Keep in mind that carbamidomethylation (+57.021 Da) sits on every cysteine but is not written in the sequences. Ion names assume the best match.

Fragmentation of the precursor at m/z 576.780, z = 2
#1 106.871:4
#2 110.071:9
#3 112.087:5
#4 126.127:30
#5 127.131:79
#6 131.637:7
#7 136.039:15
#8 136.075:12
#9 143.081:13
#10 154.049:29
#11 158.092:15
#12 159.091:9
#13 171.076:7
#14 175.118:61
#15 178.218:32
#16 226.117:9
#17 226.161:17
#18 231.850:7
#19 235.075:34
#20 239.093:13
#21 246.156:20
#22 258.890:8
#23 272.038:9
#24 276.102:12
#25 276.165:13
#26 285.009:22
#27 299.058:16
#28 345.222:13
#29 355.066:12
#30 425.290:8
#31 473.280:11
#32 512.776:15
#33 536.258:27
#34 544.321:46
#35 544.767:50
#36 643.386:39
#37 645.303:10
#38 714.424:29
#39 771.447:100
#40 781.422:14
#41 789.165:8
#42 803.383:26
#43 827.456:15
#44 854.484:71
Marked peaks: 112.087 Imm-R-17, 158.092 y1-17, 171.076 b2-64, 175.118 y1, 235.075 b2, 276.102 int. M(ox)GA, 345.222 y3, 473.280 y4, 544.321 y5, 643.386 y6, 714.424 y7, 771.447 y8, 854.484 y9-64
Possible sequences:
  SM(ox)M(ox)GAVAQAVR, 0.99
Elemental formula: C45H81N15O16S2 | Calculated monoisotopic mass: 1151.5427 Da | Share of listed intensity explained: 44% | Bonds covered: 8 of 10 | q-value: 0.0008 | Species: Actinosynnema pretiosum | Residues whose order the peaks leave open: S1-M2, A9-V10

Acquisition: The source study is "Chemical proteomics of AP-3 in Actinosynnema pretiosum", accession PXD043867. organism=Actinosynnema pretiosum. Sample conditions: strain: ATCC 31280; material: mycelium cell lysate; genotype: wild type; extract: photoaffinity probe pull-down, streptavidin enrichment; tmt mix: dead-YNE control probe (126) and QG-YNE AP-3 probe (127). Protease used: trypsin. Fragmentation was carried out by HCD, with Orbitrap Fusion Lumos as the instrument.